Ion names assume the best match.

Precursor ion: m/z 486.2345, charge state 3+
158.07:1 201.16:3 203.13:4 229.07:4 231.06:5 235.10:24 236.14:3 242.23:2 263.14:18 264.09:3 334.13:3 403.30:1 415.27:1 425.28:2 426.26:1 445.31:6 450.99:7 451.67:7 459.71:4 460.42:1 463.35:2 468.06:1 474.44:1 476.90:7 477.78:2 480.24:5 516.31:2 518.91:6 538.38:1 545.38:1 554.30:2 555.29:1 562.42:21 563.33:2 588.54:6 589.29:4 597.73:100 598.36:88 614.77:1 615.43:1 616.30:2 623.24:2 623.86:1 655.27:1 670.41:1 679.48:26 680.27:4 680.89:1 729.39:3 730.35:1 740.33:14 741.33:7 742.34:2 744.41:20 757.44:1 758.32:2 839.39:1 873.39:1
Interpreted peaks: 445.31 [y7²⁺], 562.42 [y9²⁺], 597.73 [y10²⁺], 679.48 [y11²⁺], 263.14 [b2], 334.13 [b3], 235.10 [a2]
Putative peptide: VYASFAYDHIDR (very high, 99%)
Share of listed intensity explained: 44%
Backbone bonds with an ion: 4 of 11
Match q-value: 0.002

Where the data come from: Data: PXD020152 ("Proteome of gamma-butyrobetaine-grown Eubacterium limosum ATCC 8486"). Sample organism: Eubacterium limosum. Cells lysed (RIPA, urea/thiourea), TCA precipitated, reduced, alkylated, trypsin digested; online 2D LC (high-pH C18 in 8 fractions, then low-pH C18) on Orbitrap Fusion, data-dependent MS/MS. The proteins underwent trypsin digestion. Instrument | Orbitrap Fusion. Low-resolution MS/MS; allow 0.5 m/z on fragment masses.